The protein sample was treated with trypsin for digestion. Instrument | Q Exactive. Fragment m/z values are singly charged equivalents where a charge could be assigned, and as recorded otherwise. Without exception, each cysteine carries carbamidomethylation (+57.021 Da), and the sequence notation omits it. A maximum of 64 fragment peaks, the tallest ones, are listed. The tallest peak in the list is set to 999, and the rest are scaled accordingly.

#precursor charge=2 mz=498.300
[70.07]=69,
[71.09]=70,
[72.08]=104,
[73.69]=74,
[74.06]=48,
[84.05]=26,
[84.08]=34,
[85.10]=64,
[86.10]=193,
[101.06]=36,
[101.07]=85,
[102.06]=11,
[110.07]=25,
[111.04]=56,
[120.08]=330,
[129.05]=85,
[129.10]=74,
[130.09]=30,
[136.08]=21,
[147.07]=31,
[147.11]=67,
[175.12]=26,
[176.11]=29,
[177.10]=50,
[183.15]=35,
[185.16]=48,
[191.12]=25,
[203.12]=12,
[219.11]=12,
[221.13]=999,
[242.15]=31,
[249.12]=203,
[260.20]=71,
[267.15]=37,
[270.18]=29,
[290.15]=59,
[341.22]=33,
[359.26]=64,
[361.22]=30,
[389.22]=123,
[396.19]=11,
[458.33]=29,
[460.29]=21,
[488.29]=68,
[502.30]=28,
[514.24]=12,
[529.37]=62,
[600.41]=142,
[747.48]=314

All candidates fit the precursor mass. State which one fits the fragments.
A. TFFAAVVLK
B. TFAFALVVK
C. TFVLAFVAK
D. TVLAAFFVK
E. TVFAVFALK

A, peptide TFFAAVVLK.

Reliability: 99%
Annotated peaks:
- imm V, 72.08
- a1, 74.06
- imm K-NH3, 84.08
- imm L/I, 86.10
- imm F, 120.08
- y1-H2O, 129.10
- y1-NH3, 130.09
- y1, 147.11
- internal FA-CO, 191.12
- internal FA, 219.11
- a2, 221.13
- internal AAV, 242.15
- b2, 249.12
- y2, 260.20
- internal AVV, 270.18
- internal FAA, 290.15
- internal AAVV, 341.22
- y3, 359.26
- internal FAAV, 389.22
- b3, 396.19
- y4, 458.33
- y5, 529.37
- y6, 600.41
- y7, 747.48